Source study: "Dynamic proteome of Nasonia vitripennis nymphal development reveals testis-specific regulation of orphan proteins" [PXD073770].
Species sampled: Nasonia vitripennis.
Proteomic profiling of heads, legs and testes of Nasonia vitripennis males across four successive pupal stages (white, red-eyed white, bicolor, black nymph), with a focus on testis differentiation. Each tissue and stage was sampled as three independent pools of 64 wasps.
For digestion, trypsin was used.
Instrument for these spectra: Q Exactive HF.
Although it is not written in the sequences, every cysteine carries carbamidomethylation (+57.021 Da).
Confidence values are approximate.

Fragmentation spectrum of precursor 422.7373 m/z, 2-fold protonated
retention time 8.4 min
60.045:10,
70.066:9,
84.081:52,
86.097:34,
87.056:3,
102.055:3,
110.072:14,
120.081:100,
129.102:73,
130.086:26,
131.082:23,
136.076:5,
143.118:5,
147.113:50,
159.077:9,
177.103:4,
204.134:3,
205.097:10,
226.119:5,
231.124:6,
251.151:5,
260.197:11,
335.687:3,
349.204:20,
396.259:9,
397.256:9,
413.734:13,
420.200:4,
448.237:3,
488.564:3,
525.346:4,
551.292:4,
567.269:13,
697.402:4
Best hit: FGDKHIK
Estimated confidence: 99%
Elemental formula: C39H61N11O10
Calculated mass: 843.4603 Da
Precursor error: -0.3 ppm
Intensity explained: 81%
Order taken from the database: none
Fragment ions: imm(K-NH3) (84.081) | imm(L/I) (86.097) | imm(H) (110.072) | imm(F) (120.081) | y1-H2O (129.102) | y1-NH3 (130.086) | y1 (147.113) | a2 (177.103) | b2 (205.097) | internal HI (251.151) | y2 (260.197) | y6++ (349.204) | y3 (397.256) | precursor-H2O++ (413.734) | y4 (525.346) | b5-H2O (567.269) | y6 (697.402)